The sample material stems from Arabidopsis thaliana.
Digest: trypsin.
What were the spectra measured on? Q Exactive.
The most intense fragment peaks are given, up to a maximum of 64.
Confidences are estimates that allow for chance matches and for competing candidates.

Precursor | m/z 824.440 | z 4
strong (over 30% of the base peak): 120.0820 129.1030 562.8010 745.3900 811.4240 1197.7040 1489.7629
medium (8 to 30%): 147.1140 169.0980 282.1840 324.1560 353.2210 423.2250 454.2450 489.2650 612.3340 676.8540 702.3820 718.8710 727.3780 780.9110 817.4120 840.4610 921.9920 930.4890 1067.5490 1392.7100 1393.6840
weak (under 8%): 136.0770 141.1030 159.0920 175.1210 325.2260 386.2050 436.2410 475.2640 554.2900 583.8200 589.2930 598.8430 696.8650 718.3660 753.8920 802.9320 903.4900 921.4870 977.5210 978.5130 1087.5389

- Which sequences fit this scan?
  1. KLAGDQNLHFVETPALAPPEVHIDIADQQK (0.99)

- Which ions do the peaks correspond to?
  120.0820 [imm F]; 129.1030 [y1-H2O]; 141.1030 [internal-PA-CO]; 147.1140 [y1]; 169.0980 [internal-PA]; 282.1840 [internal-PAL]; 324.1560 [internal-PPE]; 353.2210 [b4-NH3]; 386.2050 [y3-NH3]; 423.2250 [internal-PPEV]; 489.2650 [b9^2]; 554.2900 [b10-NH3^2]; 562.8010 [b10^2]; 583.8200 [y10^2]; 589.2930 [y5]; 612.3340 [b11^2]; 676.8540 [b12^2]; 696.8650 [y12^2]; 702.3820 [y6]; 718.3660 [b13-H2O^2]; 718.8710 [b13-NH3^2]; 727.3780 [b7]; 745.3900 [y13^2]; 780.9110 [y14^2]; 811.4240 [b15^2]; 817.4120 [y7]; 840.4610 [b8]; 903.4900 [b17^2]; 921.4870 [y17^2]; 930.4890 [y8]; 977.5210 [b9]; 1067.5490 [y9]; 1392.7100 [y12]; 1489.7629 [y13]

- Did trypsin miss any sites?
  1, on the C-terminal side of K1.